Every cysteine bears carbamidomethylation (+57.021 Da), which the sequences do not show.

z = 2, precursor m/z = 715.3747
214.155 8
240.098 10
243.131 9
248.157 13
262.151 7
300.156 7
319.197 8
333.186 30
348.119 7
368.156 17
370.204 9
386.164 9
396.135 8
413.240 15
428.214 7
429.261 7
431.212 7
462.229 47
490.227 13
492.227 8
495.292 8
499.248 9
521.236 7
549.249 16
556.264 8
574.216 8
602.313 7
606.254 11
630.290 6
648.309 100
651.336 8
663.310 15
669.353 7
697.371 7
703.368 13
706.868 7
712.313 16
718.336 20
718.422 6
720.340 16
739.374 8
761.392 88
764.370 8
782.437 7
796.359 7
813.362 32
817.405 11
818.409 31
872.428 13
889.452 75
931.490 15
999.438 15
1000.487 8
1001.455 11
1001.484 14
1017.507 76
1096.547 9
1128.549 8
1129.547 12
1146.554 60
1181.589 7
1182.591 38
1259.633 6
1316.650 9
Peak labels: y2 +SR (262.15); y3 +A (333.19); y4 +E (462.23); y5 +W (648.31); y6 +L (761.39); y7 +Q (889.45); y8 +Q (1017.51); y9 +E (1146.55); y10 +I (1259.63); y11 +G (1316.65); b4 (413.24); b6 +QQ (669.35); b7 +L (782.44); y5-H2O (630.29); y7-NH3 (872.43); y8-NH3 (1000.49); y9-H2O (1128.55); b6-H2O (651.34); precursor-NH3 2+ (706.87); internal IE (243.13); internal GIE (300.16); internal EQQ-H2O (368.16); internal EQQ (386.16); internal GIEQ (428.21); internal IEQQ (499.25)
Putative peptide: LGIEQQLWEASR [99%]
PTMs: none
Formula: C63H100N18O20
Monoisotopic mass: 1428.7361 Da
Mass error: -0.9 ppm
Bonds covered: 10 of 11
Measured neutral mass: 1428.735 Da

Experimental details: Source species: Arabidopsis thaliana. Sample details: extract: IgG bead affinity purification, in-gel tryptic digest. The enzyme used for digestion was trypsin. Data acquired on maXis.